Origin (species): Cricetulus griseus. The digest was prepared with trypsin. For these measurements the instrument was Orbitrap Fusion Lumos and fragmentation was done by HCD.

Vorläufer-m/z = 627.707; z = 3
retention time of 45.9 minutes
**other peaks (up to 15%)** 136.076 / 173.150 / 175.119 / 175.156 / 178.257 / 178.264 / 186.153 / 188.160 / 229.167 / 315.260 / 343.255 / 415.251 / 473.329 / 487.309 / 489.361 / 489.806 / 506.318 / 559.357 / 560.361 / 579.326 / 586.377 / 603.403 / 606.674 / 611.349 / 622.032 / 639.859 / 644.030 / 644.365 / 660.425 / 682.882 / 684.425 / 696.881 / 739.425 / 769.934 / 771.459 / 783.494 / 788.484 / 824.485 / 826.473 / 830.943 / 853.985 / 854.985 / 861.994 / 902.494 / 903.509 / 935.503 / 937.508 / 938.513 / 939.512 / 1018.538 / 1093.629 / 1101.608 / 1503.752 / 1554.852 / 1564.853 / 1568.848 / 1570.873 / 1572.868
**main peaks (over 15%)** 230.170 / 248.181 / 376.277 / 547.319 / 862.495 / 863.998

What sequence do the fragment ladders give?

For the precursor at m/z 627.707 in charge state 3+, the neutral mass is 1880.099 Da.

The y ladder begins at 19.018 (water plus a proton) and is read from the C-terminus:
y1 376.277: +357.259 = K(+229.16)
y2 489.361: +113.084 = L/I
y3 603.403: +114.042 = N
y4 660.425: +57.022 = G
y5 788.484: +128.059 = Q
y6 903.509: +115.025 = D
y7 1018.538: +115.029 = D
Taking the last y ion from MH+ leaves 862.57 = an open gap

Stepping through the b ions from the N-terminus, beginning from a proton (1.007):
b1 343.255: +342.248 = L/I with the terminal +229.16
b2 506.318: +163.063 = Y
b 1093.629: +587.311 = an open gap

The complement of y 1018.538 lies 357.26 from b 506.318: K(+229.16)

Match = (+229.16)-LYK(+229.16)DDQGNLK(+229.16), mass (calc.) = 1880.098 Da. The masses do not tell L from I, so that choice is not read from the ladders.

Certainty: 99%
Identified fragments: 136.076 = imm(Y) | 230.170 = cleaved tag | 315.260 = a1 | 343.255 = b1 | 376.277 = y1 | 489.361 = y2 | 489.806 = b4^2 | 506.318 = b2 | 547.319 = b5^2 | 586.377 = y3-17 | 603.403 = y3 | 611.349 = b6^2 | 622.032 = p-17^3 | 639.859 = b7^2 | 660.425 = y4 | 696.881 = b8^2 | 769.934 = y9^2 | 771.459 = y5-17 | 788.484 = y5 | 903.509 = y6 | 1018.538 = y7 | 1093.629 = b5